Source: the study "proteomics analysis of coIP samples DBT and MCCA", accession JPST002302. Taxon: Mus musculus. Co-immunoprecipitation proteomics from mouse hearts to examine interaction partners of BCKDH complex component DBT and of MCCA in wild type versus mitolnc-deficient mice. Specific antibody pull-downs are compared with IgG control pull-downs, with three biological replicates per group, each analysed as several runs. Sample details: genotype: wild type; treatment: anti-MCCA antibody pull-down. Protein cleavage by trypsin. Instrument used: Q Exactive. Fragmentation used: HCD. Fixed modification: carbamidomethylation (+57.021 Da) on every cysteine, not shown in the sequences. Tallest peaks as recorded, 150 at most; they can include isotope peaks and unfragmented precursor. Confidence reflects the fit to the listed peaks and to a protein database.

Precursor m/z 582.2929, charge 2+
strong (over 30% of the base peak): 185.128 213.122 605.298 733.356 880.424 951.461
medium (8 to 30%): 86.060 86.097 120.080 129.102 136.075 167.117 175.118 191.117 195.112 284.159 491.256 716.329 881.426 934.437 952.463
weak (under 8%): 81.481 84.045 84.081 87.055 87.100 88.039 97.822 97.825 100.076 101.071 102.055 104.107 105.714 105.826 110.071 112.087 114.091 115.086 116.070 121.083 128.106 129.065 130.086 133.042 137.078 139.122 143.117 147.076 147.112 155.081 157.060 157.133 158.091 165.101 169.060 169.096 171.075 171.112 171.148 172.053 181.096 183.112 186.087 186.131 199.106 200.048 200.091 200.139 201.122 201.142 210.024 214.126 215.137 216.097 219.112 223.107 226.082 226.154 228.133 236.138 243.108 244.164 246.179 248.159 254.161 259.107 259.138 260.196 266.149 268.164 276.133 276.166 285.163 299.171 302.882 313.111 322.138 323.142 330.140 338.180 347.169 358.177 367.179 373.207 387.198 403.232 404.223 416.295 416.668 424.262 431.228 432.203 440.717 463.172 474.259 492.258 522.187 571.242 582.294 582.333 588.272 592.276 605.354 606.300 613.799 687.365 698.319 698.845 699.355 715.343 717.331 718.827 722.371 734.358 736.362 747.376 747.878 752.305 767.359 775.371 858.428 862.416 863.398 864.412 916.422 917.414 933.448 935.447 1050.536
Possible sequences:
#1 [Acetyl]-AVAFQNSQTR, 0.75
Peak labels: 84.045 Q-NH3 immonium, 86.060 a1, 87.055 N immonium, 101.071 Q immonium, 112.087 R-NH3 immonium, 120.080 F immonium, 121.083 F immonium 13C, 143.117 int VA-CO, 158.091 y1-NH3, 171.112 int VA, 175.118 y1, 185.128 a2, 186.131 a2 13C, 191.117 int AF-CO, 195.112 b2-H2O, 213.122 b2, 214.126 b2 13C, 216.097 int SQ, 219.112 int AF, 243.108 int QN, 259.138 y2-NH3, 266.149 b3-H2O, 276.133 int FQ, 276.166 y2, 284.159 b3, 285.163 b3 13C, 330.140 int QNS, 347.169 int AFQ, 358.177 y6-H2O 2+, 367.179 y6 2+, 387.198 y3-NH3, 403.232 a4, 404.223 y3, 431.228 b4, 432.203 y7-NH3 2+, 440.717 y7 2+, 491.256 y4, 492.258 y4 13C, 582.294 precursor 2+, 588.272 y5-NH3, 605.298 y5, 606.300 y5 13C, 715.343 y6-H2O, 716.329 y6-NH3, 717.331 y6-NH3 13C, 733.356 y6, 734.358 y6 13C, 862.416 y7-H2O, 863.398 y7-NH3, 880.424 y7, 881.426 y7 13C, 933.448 y8-H2O, 934.437 y8-NH3, 935.447 y8-NH3 13C, 951.461 y8, 952.463 y8 13C, 1050.536 y9